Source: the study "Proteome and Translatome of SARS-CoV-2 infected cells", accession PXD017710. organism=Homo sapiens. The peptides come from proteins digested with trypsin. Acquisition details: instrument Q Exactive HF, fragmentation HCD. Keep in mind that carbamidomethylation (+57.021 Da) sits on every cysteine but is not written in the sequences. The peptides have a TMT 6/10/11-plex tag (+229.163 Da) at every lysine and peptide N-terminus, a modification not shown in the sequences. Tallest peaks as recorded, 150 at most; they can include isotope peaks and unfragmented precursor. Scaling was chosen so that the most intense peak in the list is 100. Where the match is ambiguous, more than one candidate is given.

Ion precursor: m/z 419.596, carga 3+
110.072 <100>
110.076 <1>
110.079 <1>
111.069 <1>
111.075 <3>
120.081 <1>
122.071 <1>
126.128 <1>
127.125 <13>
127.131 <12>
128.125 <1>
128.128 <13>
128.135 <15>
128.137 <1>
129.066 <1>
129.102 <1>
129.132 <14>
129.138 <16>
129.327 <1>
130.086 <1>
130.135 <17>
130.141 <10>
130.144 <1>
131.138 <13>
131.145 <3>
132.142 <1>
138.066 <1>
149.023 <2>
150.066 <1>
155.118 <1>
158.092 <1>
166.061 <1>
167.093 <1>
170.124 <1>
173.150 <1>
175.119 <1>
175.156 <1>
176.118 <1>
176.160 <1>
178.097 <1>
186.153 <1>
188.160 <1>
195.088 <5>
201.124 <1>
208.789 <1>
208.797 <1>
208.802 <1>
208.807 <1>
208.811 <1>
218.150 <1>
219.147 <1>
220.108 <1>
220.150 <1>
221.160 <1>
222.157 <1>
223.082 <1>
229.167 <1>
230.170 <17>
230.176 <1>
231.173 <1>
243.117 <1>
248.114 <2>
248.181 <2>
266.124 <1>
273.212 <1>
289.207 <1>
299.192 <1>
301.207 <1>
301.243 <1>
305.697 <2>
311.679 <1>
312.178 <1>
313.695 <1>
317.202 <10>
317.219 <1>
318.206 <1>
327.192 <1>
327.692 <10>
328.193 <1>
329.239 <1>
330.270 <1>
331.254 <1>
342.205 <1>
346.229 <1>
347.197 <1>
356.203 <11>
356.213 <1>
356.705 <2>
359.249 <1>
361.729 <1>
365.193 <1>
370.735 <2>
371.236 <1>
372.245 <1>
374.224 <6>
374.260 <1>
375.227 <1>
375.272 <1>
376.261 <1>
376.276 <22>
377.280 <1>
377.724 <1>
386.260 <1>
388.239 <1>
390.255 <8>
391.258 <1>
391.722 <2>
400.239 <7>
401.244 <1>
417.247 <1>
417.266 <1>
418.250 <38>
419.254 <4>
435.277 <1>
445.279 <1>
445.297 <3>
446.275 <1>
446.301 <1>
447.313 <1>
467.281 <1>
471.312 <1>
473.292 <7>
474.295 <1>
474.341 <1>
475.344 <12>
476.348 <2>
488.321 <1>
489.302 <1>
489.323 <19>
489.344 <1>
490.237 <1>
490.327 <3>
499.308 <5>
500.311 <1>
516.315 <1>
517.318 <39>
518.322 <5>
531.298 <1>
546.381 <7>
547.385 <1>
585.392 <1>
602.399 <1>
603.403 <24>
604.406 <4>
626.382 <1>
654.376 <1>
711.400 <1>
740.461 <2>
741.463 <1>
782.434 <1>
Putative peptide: STVHGAVK [99%]
PTMs: only the fixed ones | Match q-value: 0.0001 | Residues whose order the peaks leave open: T2-V3
Explained peaks:
110.072	H immonium
517.318	b3
603.403	y4
376.276	y1
489.323	a3
230.170	tag ion
130.135	tag reporter
129.138	tag reporter
128.135	tag reporter
129.132	tag reporter
128.128	tag reporter
131.138	tag reporter
127.125	tag reporter
475.344	y2
127.131	tag reporter
356.203	b5²⁺
327.692	b4²⁺
130.141	tag reporter
317.202	b1
390.255	a2
546.381	y3
400.239	b2-H2O
499.308	b3-H2O
195.088	internal HG
518.322	b3 isotope
604.406	y4 isotope
490.327	a3 isotope
131.145	tag reporter
370.735	y5²⁺
391.722	b6²⁺
356.705	b5²⁺ isotope
476.348	y2 isotope
740.461	y5
377.280	y1 isotope
328.193	b4²⁺ isotope
547.385	y3 isotope
266.124	internal HGA
126.128	tag reporter
167.093	internal HG-CO
289.207	a1
231.173	tag ion isotope
711.400	b5
391.258	a2 isotope
654.376	b4
626.382	a4
365.193	internal VHGA
371.236	y5²⁺ isotope
318.206	b1 isotope
500.311	b3-H2O isotope
585.392	y4-H2O
359.249	y1-NH3
782.434	b6
401.244	b2-H2O isotope
129.066	internal GA
741.463	y5 isotope
128.137	tag reporter
201.124	internal TV
132.142	tag reporter isotope
128.125	tag reporter
347.197	b5-H2O²⁺
130.144	tag reporter